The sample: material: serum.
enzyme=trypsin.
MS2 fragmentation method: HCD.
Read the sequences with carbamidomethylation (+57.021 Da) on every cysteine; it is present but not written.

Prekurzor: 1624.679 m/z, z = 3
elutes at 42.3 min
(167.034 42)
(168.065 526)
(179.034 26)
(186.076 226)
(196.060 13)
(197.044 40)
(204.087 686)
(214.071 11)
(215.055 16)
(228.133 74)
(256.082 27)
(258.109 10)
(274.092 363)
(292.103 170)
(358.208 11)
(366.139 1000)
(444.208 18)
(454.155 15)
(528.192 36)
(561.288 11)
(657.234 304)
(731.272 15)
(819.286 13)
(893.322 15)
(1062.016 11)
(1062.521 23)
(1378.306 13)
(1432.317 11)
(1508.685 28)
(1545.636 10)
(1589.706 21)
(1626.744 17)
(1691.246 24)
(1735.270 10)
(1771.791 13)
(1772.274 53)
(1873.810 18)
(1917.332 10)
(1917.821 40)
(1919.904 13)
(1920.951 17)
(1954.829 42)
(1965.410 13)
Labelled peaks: nothing assigned
Suggested sequence: no reliable match
Neutral mass: 4871.015 Da